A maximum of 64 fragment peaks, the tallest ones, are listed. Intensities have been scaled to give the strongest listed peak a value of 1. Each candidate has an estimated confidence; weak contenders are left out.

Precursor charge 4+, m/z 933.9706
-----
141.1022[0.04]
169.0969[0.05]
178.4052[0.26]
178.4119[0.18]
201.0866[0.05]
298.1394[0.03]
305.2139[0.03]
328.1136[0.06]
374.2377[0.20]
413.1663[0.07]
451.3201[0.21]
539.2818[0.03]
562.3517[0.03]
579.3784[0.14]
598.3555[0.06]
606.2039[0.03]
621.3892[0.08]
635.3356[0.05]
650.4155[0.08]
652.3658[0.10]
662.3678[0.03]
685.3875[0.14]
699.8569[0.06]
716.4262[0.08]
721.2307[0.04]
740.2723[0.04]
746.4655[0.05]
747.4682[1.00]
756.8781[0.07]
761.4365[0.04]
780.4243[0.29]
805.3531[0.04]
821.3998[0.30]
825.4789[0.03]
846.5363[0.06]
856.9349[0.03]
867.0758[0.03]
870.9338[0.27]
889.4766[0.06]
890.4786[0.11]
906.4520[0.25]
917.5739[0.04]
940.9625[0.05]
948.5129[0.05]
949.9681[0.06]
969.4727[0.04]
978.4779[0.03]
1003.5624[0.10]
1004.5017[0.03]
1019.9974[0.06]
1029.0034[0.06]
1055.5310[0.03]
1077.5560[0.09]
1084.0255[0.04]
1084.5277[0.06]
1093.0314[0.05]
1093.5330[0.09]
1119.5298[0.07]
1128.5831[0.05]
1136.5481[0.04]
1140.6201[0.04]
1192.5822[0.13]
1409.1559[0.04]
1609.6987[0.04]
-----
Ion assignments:
141.1022	internal-PA-28
169.0969	internal-PA
201.0866	internal-EA
305.2139	intact tag
374.2377	y4^2
451.3201	y1
562.3517	y2-17
579.3784	y2
635.3356	b8^2
650.4155	y3
662.3678	b3
699.8569	b9^2
747.4682	y4
756.8781	b10^2
761.4365	b4
821.3998	b11^2
846.5363	y5
870.9338	b12^2
890.4786	b5
906.4520	b13^2
917.5739	y6
940.9625	b14-18^2
949.9681	b14^2
969.4727	b15-18^2
978.4779	b15^2
1003.5624	b6
1019.9974	b16-18^2
1029.0034	b16^2
1084.0255	b17-18^2
1084.5277	b17-17^2
1093.0314	b17^2
1093.5330	b17^2 isotope
1136.5481	b18^2
1140.6201	b7
Sequence: [+304.2071]-DEIVEIHEENEVASGTQSGGTEAEAVPAQK[+304.2071]
Estimated confidence: 0.99
Formula: C145[13C]14H256N38[15N]4O60; Precursor error: -2.4 ppm; Bond coverage: 22 of 29; Organism: Homo sapiens; Neutral mass: 3731.853 Da

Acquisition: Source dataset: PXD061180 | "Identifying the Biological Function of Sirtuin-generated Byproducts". Taxon: Homo sapiens. Conditions of this sample: strain: HCT116; material: cell lysate; extract: soluble fraction after 48-58 °C heat gradient; multiplexed treatments: water control, O-acetyl-ADP-ribose, ADP-ribose, nicotinamide, NAD, AMP (1 mM each). Protein cleavage by trypsin. Note that the data were acquired on Orbitrap Fusion Lumos with HCD fragmentation.